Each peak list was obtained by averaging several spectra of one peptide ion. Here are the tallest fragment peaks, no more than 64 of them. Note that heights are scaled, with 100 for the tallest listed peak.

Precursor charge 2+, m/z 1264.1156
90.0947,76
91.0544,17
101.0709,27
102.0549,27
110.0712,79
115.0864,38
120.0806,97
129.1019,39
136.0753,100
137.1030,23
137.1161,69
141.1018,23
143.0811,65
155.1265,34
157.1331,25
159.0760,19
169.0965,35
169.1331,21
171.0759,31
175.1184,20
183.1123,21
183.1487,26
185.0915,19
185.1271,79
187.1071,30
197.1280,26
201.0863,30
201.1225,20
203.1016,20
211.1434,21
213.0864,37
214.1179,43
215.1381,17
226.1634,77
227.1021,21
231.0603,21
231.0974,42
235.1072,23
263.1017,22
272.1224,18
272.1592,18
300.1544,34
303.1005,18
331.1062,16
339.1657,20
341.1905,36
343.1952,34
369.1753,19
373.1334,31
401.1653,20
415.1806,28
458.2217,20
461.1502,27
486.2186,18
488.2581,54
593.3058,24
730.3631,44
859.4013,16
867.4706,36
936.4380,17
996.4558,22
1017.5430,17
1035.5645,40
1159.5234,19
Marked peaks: y4 593.3058 | y5 730.3631 | y6 859.4013 | y7 996.4558 | y8 1159.5234 | b2 185.1271 | b3 300.1544 | b4 415.1806 | b5 486.2186 | a2 157.1331 | a3 272.1592 | a5 458.2217 | int ADDA 373.1334 | imm(E) 102.0549 | imm(H) 110.0712 | imm(F) 120.0806 | imm(Y) 136.0753
Sequences that fit:
* LADDALNGVTGLVEYHEHFNR[Label:13C(6)15N(4)]F: 90%
Modified residues: a heavy SILAC label on R21 | Molecular formula: C107[13C]6H165N27[15N]4O35 | Theoretical neutral mass: 2526.2167 Da | Bond coverage: 9 of 21

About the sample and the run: The sample was obtained from Escherichia coli. The experiment used HCD for fragmentation.